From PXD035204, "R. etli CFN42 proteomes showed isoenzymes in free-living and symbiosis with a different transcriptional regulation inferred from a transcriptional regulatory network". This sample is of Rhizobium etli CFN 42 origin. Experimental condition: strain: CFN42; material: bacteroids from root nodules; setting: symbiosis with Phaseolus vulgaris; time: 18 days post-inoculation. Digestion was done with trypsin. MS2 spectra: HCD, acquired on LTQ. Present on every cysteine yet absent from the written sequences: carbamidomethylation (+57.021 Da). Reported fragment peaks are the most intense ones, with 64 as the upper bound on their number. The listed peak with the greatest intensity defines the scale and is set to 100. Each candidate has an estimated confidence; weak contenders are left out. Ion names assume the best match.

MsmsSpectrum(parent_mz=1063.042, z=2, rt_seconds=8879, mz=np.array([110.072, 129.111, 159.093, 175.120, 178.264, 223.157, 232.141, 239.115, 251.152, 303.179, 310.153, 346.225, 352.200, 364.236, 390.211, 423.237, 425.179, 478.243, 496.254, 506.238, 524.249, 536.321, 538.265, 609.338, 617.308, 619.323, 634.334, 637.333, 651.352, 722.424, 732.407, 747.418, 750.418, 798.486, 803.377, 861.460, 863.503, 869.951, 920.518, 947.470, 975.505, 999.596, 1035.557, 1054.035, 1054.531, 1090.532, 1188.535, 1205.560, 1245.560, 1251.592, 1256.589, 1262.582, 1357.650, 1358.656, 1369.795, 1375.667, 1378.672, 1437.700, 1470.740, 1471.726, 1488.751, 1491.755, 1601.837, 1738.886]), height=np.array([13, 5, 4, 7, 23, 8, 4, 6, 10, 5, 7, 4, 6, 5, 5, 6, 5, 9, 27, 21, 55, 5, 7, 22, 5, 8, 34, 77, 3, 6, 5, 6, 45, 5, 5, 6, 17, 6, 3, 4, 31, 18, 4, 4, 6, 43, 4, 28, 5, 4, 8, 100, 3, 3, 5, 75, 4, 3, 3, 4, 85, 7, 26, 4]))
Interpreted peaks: 175.120 = y1 +R | 232.141 = y2 +G | 303.179 = y3 +A | 390.211 = y4 +S | 634.334 = y6 +PF | 747.418 = y7 +L | 861.460 = y8 +N | 975.505 = y9 +N | 1090.532 = y10 +D | 1205.560 = y11 +N[+0.9840] | 1262.582 = y12 +G | 1375.667 = y13 +I | 1488.751 = y14 +I | 1601.837 = y15 +I | 1738.886 = y16 +H | 869.951 = y16(2+) | 524.249 = b5 | 637.333 = b6 +I | 750.418 = b7 +I | 863.503 = b8 +I | 920.518 = b9 +G | 1035.557 = b10 +N[+0.9840] | 1378.672 = b13 +DNN | 1491.755 = b14 +L | 947.470 = b18(2+) | 617.308 = y6-NH3 | 1188.535 = y11-NH3 | 1245.560 = y12-NH3 | 1357.650 = y13-H2O | 1470.740 = y14-H2O | 1471.726 = y14-NH3 | 506.238 = b5-H2O | 619.323 = b6-H2O | 732.407 = b7-H2O | 496.254 = a5 | 609.338 = a6 | 722.424 = a7 | 1054.035 = precursor-H2O(2+) | 1054.531 = precursor-NH3(2+) | 223.157 = int(HI-CO) | 239.115 = int(TH) | 251.152 = int(HI) | 310.153 = int(ATH) | 352.200 = int(THI) | 364.236 = int(HII) | 423.237 = int(ATHI) | 425.179 = int(DATH) | 110.072 = Imm-H | 1358.656 = y13-H2O 13C
Candidate: VDATHIIIGN[+0.9840]DNNLPFSAGR [very high]
PTMs: deamidation on N10; Formula: C92H145N27O31; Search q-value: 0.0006; Residues whose order the peaks leave open: V1-T4, P15-F16